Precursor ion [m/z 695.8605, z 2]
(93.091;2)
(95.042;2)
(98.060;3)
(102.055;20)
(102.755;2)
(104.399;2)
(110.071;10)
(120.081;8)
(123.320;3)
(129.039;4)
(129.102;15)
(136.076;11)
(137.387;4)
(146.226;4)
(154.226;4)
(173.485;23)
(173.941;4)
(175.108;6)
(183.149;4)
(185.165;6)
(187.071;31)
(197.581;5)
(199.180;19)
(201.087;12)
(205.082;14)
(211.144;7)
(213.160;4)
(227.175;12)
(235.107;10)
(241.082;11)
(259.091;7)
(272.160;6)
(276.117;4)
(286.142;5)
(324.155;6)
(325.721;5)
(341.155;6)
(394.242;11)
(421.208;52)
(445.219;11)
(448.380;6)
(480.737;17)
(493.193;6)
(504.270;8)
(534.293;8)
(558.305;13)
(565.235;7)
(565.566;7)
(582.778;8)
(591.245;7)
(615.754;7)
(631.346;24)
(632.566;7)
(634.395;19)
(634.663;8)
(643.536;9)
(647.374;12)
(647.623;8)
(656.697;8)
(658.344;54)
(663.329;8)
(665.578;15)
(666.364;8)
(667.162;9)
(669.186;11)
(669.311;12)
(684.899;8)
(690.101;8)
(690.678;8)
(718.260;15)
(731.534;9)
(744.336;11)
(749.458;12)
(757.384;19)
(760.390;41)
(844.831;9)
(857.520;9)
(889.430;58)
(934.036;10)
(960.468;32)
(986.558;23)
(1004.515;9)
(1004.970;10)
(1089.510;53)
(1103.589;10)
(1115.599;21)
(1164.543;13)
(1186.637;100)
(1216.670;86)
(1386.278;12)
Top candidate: LLPPPEPIEEAEG
Match confidence: very high, 99%
Mods: none | Theoretical neutral mass: 1389.7028 Da | Matched intensity: 31% | Bond coverage: 6 of 12 | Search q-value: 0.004 | From protein: Protein FAM117B (FAM117B, Q6P1L5) | Protein positions: 577-589 | Taxon: Homo sapiens | Residues whose order the peaks leave open: P3-E6, P7-I8, E12-G13
Peak annotations:
y2	205.082
y3	276.117
y7	744.336
y11	1164.543
b2	227.175
b6	647.374
b8	857.520
b9	986.558
b10	1115.599
b11	1186.637
y2-H2O	187.071
a2	199.180
int PPE	324.155
int PPPE	421.208
int PPEPI	534.293
int PPPEPI	631.346
int PIEEAE	669.311
E immonium	102.055

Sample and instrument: Species: Homo sapiens. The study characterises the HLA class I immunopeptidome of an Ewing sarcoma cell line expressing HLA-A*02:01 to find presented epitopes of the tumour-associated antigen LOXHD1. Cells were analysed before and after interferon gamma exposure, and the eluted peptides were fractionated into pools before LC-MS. Experimental condition: run type: fraction series; strain: SK-N-MC expressing HLA-A*02:01; material: cells; health: Ewing sarcoma; treatment: untreated; extract: HLA class I peptides (bb7.2 immunoprecipitation); fraction: 9. Protease treatment was omitted before the peptides were measured. For these measurements the instrument was Orbitrap Fusion.